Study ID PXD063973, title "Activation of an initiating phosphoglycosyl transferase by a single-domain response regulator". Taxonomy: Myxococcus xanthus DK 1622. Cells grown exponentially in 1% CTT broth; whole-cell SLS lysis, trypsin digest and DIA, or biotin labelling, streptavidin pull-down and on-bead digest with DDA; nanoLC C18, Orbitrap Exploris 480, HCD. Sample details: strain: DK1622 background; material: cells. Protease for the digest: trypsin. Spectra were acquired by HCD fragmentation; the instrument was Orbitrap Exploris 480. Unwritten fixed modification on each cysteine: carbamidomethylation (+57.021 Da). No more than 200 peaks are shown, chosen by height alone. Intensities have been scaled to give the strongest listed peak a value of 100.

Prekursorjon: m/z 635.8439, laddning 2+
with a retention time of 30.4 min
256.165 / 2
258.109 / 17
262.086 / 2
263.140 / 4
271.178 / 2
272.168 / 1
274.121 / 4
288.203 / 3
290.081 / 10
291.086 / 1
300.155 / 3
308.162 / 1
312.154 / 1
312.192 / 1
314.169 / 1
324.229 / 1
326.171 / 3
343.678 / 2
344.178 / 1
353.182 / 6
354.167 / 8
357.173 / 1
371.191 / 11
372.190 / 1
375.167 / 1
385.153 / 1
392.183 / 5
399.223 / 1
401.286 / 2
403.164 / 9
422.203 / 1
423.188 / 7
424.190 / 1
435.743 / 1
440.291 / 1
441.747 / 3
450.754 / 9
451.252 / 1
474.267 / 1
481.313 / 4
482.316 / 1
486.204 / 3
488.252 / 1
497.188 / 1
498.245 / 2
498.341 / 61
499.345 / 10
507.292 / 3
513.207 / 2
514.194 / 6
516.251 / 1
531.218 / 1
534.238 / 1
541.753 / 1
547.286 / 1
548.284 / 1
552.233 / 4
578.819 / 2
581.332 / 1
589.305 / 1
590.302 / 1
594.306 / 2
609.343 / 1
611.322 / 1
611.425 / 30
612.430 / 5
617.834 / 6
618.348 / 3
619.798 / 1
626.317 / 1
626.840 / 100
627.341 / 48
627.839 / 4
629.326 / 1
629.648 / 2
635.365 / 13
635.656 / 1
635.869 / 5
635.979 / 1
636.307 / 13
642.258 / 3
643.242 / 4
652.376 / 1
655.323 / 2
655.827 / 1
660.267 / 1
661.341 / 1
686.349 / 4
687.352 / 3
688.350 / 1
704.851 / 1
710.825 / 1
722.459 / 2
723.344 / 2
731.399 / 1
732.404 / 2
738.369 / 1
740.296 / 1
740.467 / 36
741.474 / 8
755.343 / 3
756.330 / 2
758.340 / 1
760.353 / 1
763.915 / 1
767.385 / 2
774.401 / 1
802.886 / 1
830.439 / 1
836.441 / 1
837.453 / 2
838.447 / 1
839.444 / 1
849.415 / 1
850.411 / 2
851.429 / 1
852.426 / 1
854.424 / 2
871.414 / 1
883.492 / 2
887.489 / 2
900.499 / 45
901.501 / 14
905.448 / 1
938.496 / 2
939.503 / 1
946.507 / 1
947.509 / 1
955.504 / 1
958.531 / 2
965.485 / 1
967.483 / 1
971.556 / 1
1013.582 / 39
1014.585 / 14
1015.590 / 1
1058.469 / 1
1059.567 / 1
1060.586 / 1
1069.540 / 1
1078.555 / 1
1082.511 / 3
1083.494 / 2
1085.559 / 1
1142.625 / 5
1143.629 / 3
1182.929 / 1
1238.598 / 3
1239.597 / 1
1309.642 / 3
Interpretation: QELCELPLLR (99%)
Molecular formula: C55H95N15O17S
Monoisotopic mass: 1269.6751 Da
Protein: Cyclic nucleotide-binding domain protein (MXAN_6248, Q1CYZ6)
Protein positions: 87-96
Organism: Myxococcus xanthus
Neutral mass: 1269.673 Da
Cleavage: one end was not made by the enzyme
Assignments: y2 +LR (288.203), y3 +L (401.286), y4 +P (498.341), y5 +L (611.425), y6 +E (740.467), y7 +C (900.499), y7^2 (450.754), y8 +L (1013.582), y8^2 (507.292), y9 +E (1142.625), b2 +QE (258.109), b3 +L (371.191), b4 +C (531.218), b5 +E (660.267), y2-NH3 (271.178), y4-NH3 (481.313), y6-H2O (722.459), y7-H2O^2 (441.747), b3-H2O (353.182), b3-NH3 (354.167), b4-NH3 (514.194), b5-H2O (642.258), b5-NH3 (643.242), b6-H2O (755.343), b6-NH3 (756.330), b8-H2O (965.485), b9-H2O (1078.555), parent-H2O^2 (626.840), internal-CE-CO (262.086), internal-LC (274.121), internal-CE (290.081), internal-LPL (324.229), internal-ELC-H2O (385.153), internal-ELC (403.164), internal-LCEL (516.251), internal-CE M+1 (291.086), y7^2 M+1 (451.252), y4-NH3 M+1 (482.316), y4 M+1 (499.345), y5 M+1 (612.430), parent-H2O^2 M+1 (627.341), parent-H2O^2 M+2 (627.839), y6 M+1 (741.474), y7 M+1 (901.501), y8 M+1 (1014.585), y8 M+2 (1015.590), y9 M+1 (1143.629)